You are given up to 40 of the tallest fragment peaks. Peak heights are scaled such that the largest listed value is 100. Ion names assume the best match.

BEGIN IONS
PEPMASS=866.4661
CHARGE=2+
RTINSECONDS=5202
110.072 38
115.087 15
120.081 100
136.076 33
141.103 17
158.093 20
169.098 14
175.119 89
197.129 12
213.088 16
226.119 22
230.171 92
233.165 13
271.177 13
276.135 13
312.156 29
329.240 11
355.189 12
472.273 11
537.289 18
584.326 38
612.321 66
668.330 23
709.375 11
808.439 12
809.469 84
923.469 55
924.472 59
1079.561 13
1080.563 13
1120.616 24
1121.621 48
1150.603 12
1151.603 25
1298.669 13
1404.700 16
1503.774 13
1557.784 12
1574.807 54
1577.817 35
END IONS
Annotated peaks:
| m/z | ion |
|---|---|
| 175.119 | y1+ |
| 809.469 | y7+ |
| 1120.616 | y10+ |
| 329.240 | b1+ |
| 612.321 | b4+ |
| 709.375 | b5+ |
| 808.439 | b6+ |
| 923.469 | b7+ |
| 1079.561 | b9+ |
| 1150.603 | b10+ |
| 158.093 | y1-NH3+ |
| 271.177 | y2-NH3+ |
| 584.326 | a4+ |
| 197.129 | int(PV) |
| 276.135 | int(GAF) |
| 312.156 | int(PVD) |
| 120.081 | Imm-F |
| 230.171 | whole tag |
| 924.472 | b7+ isotope |
| 1080.563 | b9+ isotope |
Top candidate: [TMT6plex]-VN[Ammonia-loss]GEPVDVGAFFIR
Estimated confidence: 70%

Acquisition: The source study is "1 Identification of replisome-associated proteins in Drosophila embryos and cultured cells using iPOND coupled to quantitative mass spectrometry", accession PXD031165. This one is from Drosophila melanogaster. Recorded for this sample: extract: iPOND streptavidin pull-down of EdU-labelled nascent chromatin; multiplexed conditions: EdU pulse and thymidine chase replicates. Peptides were generated by digestion with trypsin. The fragments were produced by HCD.